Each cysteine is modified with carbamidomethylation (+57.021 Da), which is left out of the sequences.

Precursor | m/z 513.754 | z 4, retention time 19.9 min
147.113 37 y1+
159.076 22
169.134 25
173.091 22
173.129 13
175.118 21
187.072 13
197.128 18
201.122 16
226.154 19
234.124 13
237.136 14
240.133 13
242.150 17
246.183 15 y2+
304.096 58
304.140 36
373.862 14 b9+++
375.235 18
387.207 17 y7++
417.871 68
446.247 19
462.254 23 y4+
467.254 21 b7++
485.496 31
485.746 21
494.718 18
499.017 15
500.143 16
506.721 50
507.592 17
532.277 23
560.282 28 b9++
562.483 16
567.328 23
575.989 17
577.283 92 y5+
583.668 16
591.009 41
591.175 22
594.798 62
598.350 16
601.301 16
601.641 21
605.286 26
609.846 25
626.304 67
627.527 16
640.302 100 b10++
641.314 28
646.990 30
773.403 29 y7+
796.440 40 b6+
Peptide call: FRHELIHEGCPVDDTVK - almost certain
Mods: only the fixed ones
Formula: C89H138N26O28S
Share of listed intensity explained: 28%
Backbone bonds with an ion: 8 of 16
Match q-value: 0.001
Order not fixed by the main ion series: F1-I6, E8-G9, P11-V12, D14-T15

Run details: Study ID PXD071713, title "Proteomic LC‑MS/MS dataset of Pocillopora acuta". This sample is of Pocillopora acuta origin. The study asks which coral proteins change at the onset of metamorphosis, from swimming planula to the metamorphosis-committed settler (stage 4). Pools of larvae from distinct brooding Pocillopora acuta parent colonies were sampled at both stages to consider maternal carry-over effects. Enzymatic digestion was performed using trypsin. How were the spectra acquired? On Q Exactive HF, using HCD.